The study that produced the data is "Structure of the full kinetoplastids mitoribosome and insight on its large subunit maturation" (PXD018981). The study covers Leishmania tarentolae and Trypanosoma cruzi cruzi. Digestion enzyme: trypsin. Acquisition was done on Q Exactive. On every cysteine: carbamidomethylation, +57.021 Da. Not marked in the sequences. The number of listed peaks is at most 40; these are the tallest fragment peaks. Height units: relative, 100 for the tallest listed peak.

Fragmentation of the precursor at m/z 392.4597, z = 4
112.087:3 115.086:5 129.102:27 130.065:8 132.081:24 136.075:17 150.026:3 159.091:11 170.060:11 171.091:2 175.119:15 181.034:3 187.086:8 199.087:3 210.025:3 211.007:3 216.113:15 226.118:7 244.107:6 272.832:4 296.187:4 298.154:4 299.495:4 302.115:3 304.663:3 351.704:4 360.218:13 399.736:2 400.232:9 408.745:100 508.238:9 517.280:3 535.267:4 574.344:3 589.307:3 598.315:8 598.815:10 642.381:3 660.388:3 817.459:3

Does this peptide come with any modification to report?
No, none to report.

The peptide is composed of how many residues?
Number of residues: 12.

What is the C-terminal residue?
Arginine (R).

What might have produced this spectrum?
{"GWKYTDPQFIRR": "99%"}

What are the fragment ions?
y6++ = 408.745 | imm(Y) = 136.075 | a2 = 216.113 | y1 = 175.119 | y5++ = 360.218 | imm(W) = 159.091 | y9++ isotope = 598.815 | y6-NH3++ = 400.232 | int. KYTD = 508.238 | y9++ = 598.315 | int. PQ = 226.118 | b2 = 244.107 | y4++ = 296.187 | b4 = 535.267 | y5-NH3++ = 351.704 | y6+++ = 272.832 | y4-NH3 = 574.344 | imm(R-NH3) = 112.087 | y9-H2O++ = 589.307

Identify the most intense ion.
The signal at m/z 408.745 is annotated y6++: the last 6 residues (PQFIRR), charge 2+.

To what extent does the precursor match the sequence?
The mass error is -0.4 ppm, as the calculated m/z is 392.4599.

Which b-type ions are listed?
b2 and b4.